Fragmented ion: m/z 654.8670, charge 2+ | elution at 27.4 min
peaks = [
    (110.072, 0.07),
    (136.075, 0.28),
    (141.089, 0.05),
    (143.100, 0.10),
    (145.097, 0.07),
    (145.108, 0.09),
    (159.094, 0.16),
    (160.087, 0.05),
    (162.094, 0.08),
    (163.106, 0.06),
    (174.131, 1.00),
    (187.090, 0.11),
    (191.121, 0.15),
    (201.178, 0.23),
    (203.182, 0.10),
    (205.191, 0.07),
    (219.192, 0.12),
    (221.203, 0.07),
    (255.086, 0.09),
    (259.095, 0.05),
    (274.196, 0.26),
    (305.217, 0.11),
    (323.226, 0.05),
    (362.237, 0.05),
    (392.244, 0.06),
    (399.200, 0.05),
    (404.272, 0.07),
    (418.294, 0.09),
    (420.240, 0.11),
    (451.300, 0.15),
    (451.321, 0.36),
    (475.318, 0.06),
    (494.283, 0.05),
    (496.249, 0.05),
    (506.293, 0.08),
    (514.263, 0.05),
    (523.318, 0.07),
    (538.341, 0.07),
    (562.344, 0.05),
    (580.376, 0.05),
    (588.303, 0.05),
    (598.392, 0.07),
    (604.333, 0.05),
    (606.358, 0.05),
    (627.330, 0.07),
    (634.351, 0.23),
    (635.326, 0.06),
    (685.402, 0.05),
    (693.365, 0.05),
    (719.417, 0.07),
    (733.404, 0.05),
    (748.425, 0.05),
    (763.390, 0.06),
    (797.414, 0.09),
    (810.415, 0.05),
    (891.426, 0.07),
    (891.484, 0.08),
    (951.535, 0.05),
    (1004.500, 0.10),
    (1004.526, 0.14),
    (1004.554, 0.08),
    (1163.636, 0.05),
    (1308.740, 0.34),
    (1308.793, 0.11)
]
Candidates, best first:
1. (itraq8)-LGASAPFWR | 0.90
Modifications: an iTRAQ 8-plex tag on the N-terminus
Formula: C55[13C]7H93N16[15N]O14
Monoisotopic mass: 1307.7293 Da
Mass error: -7.5 ppm
Explained intensity: 11%
Backbone bonds with an ion: 3 of 8
Stretches of unproven order: S4-R9
Peak annotations: Imm-W 159.094, b1 418.294, b2 475.318, y4-NH3 588.303, y6 763.390, prec 1308.740

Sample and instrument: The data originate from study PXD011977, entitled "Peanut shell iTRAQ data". Organism: Arachis hypogaea. Sample details: run type: fraction series; material: shell; extract: high-pH reversed-phase peptide fraction; itraq channels: mixed treatment conditions. Enzyme used for proteolysis: trypsin. Spectra from TripleTOF 5600.